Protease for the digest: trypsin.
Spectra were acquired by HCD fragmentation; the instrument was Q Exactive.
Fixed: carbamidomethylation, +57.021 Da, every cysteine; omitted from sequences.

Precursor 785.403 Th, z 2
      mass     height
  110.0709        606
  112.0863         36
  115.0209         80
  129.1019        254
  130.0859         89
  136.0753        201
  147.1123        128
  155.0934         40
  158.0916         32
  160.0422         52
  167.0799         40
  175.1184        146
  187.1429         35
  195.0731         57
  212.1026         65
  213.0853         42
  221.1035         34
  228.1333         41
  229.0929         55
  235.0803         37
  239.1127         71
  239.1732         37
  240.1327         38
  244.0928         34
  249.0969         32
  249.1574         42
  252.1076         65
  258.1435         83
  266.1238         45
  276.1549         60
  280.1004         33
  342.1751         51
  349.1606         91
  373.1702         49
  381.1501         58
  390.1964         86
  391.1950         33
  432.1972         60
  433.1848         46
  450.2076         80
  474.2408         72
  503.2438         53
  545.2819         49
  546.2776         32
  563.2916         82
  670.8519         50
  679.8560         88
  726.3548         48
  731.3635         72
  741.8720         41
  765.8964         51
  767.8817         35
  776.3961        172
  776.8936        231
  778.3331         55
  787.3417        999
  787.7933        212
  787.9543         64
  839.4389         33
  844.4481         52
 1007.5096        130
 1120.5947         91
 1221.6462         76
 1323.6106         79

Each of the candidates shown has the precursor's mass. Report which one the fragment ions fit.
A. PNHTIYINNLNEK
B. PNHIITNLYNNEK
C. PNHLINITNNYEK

Option A, PNHTIYINNLNEK. The counts of b and y ions that match are 15 for A, 7 for B and 6 for C.

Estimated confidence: almost certain
Matched peaks:
ion	m/z
imm H	110.0709
y1-H2O	129.1019
p-NH3++	776.8936
imm Y	136.0753
p-H2O++	776.3961
y8	1007.5096
y1	147.1123
y9	1120.5947
b3	349.1606
y1-NH3	130.0859
y11++	679.8560
y3	390.1964
y2-H2O	258.1435
b5	563.2916
b4	450.2076
y10	1221.6462
y6	731.3635
HT internal	239.1127
b2	212.1026
NH internal	252.1076
b4-H2O	432.1972
y2	276.1549
b2-NH3	195.0731
NN internal	229.0929
y7	844.4481
INN internal	342.1751
y11-H2O++	670.8519
y3-NH3	373.1702
b5-H2O	545.2819
b6	726.3548
b4-NH3	433.1848
IN internal	228.1333
NE internal	244.0928
HT-H2O internal	221.1035
b7	839.4389
YIN internal	391.1950